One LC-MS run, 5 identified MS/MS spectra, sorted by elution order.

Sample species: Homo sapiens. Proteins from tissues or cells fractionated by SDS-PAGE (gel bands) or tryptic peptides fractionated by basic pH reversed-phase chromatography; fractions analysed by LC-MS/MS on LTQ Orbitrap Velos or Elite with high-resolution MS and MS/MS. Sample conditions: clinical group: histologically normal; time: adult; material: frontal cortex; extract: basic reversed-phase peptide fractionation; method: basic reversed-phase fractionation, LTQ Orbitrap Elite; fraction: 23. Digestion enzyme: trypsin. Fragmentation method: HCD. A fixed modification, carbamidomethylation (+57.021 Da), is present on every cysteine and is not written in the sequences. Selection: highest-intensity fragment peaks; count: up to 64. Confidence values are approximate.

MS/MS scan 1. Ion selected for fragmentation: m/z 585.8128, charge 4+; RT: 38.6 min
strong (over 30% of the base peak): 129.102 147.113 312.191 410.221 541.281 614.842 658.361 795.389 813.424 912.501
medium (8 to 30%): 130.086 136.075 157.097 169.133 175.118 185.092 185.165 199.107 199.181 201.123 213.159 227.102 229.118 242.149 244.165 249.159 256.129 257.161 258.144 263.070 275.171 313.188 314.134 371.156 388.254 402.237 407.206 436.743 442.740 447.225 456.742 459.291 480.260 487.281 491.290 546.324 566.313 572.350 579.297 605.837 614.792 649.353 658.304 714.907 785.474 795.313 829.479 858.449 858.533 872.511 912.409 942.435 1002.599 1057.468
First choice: SPEKIEEVLSPEGSPSKSPSKK (prob. 0.90)
Calculated mass: 2339.2220 Da | Share of listed intensity explained: 26% | Bond coverage: 9 of 21
Identified fragments: y1 (147.113) | y4 (459.291) | y5 (546.324) | y11 2+ (566.313) | y12 3+ (410.221) | b2 (185.092) | b3 (314.134) | b7 2+ (407.206) | b8 2+ (456.742) | y1-H2O (129.102) | y1-NH3 (130.086) | b7-H2O (795.389) | a2 (157.097) | int(PSK) (313.188) | int(SPEG) (371.156)

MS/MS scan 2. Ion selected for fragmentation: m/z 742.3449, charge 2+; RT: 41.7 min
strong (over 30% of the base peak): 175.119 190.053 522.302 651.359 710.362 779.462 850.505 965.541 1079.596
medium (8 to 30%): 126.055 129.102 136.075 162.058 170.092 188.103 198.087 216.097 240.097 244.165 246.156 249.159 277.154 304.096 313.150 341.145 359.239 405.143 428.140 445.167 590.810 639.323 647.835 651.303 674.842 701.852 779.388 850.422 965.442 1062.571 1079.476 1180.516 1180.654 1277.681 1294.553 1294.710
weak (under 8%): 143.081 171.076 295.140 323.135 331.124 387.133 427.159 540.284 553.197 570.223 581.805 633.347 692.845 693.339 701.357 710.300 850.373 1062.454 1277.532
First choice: (ac)-M(ox)NTNDAKEYLAR (prob. 0.99)
Calculated mass: 1482.6773 Da | Share of listed intensity explained: 31% | Bond coverage: 7 of 11
Identified fragments: y1 (175.119) | y2 (246.156) | y3 (359.239) | y4 (522.302) | b1 (190.053) | b2 (304.096) | b3 (405.143) | b2-CH4SO (240.097) | b3-CH4SO (341.145) | b3-H2O (387.133) | a1 (162.058) | int(TND) (331.124) | int(NTND) (445.167) | imm Y (136.075)

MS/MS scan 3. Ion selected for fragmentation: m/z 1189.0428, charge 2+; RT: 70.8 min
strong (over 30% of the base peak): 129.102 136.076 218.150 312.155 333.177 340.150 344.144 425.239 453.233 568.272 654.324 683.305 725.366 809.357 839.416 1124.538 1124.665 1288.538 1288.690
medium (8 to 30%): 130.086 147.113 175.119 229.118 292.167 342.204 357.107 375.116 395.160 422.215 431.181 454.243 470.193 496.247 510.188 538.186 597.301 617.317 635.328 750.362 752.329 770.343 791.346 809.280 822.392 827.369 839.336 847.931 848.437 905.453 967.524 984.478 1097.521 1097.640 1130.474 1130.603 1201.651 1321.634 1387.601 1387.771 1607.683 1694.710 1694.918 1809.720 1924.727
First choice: (pyro)-QDILDDSGYVSAYKNAGTYDAK (prob. 0.90)
Calculated mass: 2376.0758 Da | Share of listed intensity explained: 33% | Bond coverage: 5 of 21
Identified fragments: y1 (147.113) | y2 (218.150) | y3 (333.177) | b3 (340.150) | b4 (453.233) | y1-H2O (129.102) | y1-NH3 (130.086) | a3 (312.155) | a4 (425.239) | int(DIL) (342.204) | int(LDD) (344.144) | int(DDSG) (375.116) | imm Y (136.076)

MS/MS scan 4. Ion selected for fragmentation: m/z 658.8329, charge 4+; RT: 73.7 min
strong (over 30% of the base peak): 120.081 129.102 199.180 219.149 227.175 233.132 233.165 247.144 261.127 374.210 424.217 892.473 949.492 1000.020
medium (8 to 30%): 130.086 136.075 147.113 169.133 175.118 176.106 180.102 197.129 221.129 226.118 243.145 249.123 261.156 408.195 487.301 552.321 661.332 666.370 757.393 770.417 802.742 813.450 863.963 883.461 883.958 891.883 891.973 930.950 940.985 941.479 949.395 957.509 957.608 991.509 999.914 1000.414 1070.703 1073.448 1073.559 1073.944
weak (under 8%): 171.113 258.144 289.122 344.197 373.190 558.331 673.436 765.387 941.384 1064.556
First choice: IIM(ox)LFTDGGEERAQEIFNKYNK (prob. 0.90)
Calculated mass: 2631.3003 Da | Share of listed intensity explained: 36% | Bond coverage: 7 of 21
Identified fragments: y1 (147.113) | y2 (261.156) | y3 (424.217) | y4 (552.321) | b2 (227.175) | b3 (374.210) | b4 (487.301) | y1-H2O (129.102) | y1-NH3 (130.086) | y2-H2O (243.145) | a2 (199.180) | int(M(ox)LF) (408.195) | imm F (120.081) | imm Y (136.075)

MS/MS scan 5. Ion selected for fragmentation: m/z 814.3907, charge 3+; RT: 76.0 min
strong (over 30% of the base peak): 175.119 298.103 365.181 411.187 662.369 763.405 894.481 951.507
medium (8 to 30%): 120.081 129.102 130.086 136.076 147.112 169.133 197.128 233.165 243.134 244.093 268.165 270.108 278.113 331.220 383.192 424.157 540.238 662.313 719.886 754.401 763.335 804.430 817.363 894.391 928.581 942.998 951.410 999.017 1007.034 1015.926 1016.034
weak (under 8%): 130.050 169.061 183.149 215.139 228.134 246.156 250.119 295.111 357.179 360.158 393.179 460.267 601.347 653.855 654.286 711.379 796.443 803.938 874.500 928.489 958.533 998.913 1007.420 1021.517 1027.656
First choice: (pyro)-QGELENYVSDGYKTALTEERR (prob. 0.90)
Calculated mass: 2440.1506 Da | Share of listed intensity explained: 19% | Bond coverage: 6 of 20
Identified fragments: y1 (175.119) | y2 (331.220) | y3 (460.267) | b2 (169.061) | b3 (298.103) | b4 (411.187) | b4-H2O (393.179) | a3 (270.108) | a4 (383.192) | imm Y (136.076)